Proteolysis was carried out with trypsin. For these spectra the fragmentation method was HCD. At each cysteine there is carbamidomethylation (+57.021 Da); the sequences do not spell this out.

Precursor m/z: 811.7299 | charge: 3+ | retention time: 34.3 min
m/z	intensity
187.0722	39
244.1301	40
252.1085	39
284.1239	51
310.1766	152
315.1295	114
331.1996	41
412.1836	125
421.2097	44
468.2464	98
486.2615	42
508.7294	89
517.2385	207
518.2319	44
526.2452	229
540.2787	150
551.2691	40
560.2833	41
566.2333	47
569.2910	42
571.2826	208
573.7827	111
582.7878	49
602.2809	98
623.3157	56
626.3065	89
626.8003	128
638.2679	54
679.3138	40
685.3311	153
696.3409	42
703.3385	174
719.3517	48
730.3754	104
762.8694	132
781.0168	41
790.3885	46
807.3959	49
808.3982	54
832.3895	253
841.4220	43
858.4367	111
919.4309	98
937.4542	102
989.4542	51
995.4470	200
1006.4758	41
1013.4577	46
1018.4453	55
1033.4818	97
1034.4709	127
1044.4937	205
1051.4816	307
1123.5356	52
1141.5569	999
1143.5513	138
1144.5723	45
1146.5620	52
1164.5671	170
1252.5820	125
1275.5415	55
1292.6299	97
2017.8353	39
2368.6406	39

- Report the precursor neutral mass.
  M = (m/z − 1.00728) × 3 = 2432.168 Da.

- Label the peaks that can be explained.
  310.1766 = y2 +YK, 602.2809 = y4 +YE, 730.3754 = y5 +K, 858.4367 = y6 +Q, 1044.4937 = y8 +GE, 1141.5569 = y9 +P, 571.2826 = y9++, 486.2615 = b4, 623.3157 = b5 +H, 808.3982 = b7 +NA, 1051.4816 = b9 +EN, 526.2452 = b9++, 1164.5671 = b10 +I, 582.7878 = b10++, 1292.6299 = b11 +Q, 421.2097 = y3-H2O, 1123.5356 = y9-H2O, 1252.5820 = y10-NH3, 626.3065 = y10-H2O++, 626.8003 = y10-NH3++, 468.2464 = b4-H2O, 719.3517 = b6-H2O, 790.3885 = b7-H2O, 919.4309 = b8-H2O, 1033.4818 = b9-H2O, 517.2385 = b9-H2O++, 1146.5620 = b10-H2O, 573.7827 = b10-H2O++, 187.0722 = internal GE, 244.1301 = internal DK, 252.1085 = internal HN, 284.1239 = internal PGE, 315.1295 = internal NAE, 412.1836 = internal QPGE, 540.2787 = internal PGEQK, 703.3385 = internal PGEQKY

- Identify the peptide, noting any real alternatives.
    EDKIHNAENIQPGEQKYEYK | very high